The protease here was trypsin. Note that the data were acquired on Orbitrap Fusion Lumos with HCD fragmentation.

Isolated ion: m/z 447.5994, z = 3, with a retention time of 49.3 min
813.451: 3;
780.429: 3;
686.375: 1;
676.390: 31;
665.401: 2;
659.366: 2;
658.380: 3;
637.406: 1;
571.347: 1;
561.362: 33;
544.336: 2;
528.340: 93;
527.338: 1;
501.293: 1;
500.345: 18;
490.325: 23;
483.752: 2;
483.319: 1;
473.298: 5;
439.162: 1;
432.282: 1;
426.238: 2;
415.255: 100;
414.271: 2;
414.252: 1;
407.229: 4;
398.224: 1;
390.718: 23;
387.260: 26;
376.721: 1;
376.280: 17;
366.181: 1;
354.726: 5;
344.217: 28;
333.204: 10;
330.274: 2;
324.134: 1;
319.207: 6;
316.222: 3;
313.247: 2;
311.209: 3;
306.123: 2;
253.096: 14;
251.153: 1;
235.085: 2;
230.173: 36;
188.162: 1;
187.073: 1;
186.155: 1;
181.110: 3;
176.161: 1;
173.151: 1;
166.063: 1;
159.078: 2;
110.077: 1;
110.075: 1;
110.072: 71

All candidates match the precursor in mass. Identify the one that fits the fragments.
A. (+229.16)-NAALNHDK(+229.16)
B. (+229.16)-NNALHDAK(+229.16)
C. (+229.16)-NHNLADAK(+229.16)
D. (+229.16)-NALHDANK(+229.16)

Candidate D, (+229.16)-NALHDANK(+229.16).

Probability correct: 99%
Annotation:
| m/z | ion |
|---|---|
| 110.072 | immonium H |
| 159.078 | internal DA-CO |
| 187.073 | internal DA |
| 230.173 | tag ion |
| 251.153 | internal LH |
| 253.096 | internal HD |
| 316.222 | a1 |
| 324.134 | internal HDA |
| 333.204 | b4++ |
| 344.217 | b1 |
| 366.181 | internal LHD |
| 376.280 | y1 |
| 387.260 | a2 |
| 390.718 | b5++ |
| 398.224 | b2-NH3 |
| 407.229 | y5++ |
| 415.255 | b2 |
| 426.238 | b6++ |
| 473.298 | y2-NH3 |
| 490.325 | y2 |
| 500.345 | a3 |
| 528.340 | b3 |
| 544.336 | y3-NH3 |
| 561.362 | y3 |
| 637.406 | a4 |
| 658.380 | y4-H2O |
| 659.366 | y4-NH3 |
| 665.401 | b4 |
| 676.390 | y4 |
| 780.429 | b5 |
| 813.451 | y5 |